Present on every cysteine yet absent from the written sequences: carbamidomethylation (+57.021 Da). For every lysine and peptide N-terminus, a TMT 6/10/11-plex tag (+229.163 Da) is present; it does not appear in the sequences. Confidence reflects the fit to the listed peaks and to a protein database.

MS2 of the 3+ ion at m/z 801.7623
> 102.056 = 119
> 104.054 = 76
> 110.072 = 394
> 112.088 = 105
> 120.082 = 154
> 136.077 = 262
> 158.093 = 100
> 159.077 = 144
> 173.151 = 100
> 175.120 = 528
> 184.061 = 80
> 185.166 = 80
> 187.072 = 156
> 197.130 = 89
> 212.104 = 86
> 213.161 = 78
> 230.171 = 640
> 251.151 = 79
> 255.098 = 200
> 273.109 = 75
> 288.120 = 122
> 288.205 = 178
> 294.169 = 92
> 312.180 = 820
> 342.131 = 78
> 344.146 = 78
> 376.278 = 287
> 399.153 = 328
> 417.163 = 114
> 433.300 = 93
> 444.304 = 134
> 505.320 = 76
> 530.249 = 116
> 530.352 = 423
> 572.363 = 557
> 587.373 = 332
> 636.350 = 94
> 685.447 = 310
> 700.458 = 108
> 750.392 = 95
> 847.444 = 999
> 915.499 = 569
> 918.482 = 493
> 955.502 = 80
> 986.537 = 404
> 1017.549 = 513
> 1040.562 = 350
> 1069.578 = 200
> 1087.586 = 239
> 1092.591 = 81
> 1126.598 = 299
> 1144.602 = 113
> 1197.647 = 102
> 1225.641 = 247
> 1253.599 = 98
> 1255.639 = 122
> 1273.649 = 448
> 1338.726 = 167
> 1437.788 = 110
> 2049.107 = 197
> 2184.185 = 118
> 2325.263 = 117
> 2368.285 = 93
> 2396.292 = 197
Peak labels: {"y1 +R": 175.120, "y6": 636.350, "y7 +N": 750.392, "y8 +P": 847.444, "y9 +A": 918.482, "y10 +V": 1017.549, "b2 +TL": 444.304, "b3 +Q": 572.363, "b4 +I": 685.447, "b6 +DD": 915.499, "b7 +A": 986.537, "b8 +T": 1087.586, "b9 +G": 1144.602, "b10 +E": 1273.649, "y1-NH3": 158.093, "b8-H2O": 1069.578, "b9-H2O": 1126.598, "b10-H2O": 1255.639, "int. TG": 159.077, "int. IV-CO": 185.166, "int. DA": 187.072, "int. PN": 212.104, "int. IV": 213.161, "int. DAT": 288.120, "int. IDD": 344.146, "immonium E": 102.056, "immonium R-NH3": 112.088, "immonium F": 120.082, "intact tag": 230.171}
Putative peptide: TLQIDDATGEIVAPNGSIGFR
Estimated confidence: 99%
Monoisotopic mass: 2402.2644 Da
Error: +0.3 ppm
Explained intensity: 56%
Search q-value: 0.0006
Source protein: nitrate reductase (quinone) (narG, Q7WX72)
Taxon: Cupriavidus necator
Observed mass: 2402.265 Da

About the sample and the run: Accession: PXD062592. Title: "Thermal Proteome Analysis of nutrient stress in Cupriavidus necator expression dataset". The analysed material came from Cupriavidus necator H16. Sample details: strain: H16; material: cells. Proteins were proteolysed with trypsin. MS instrument: Q Exactive. Peaks come from MaxQuant's processed lists, in which most multiply charged fragments are given as 1+.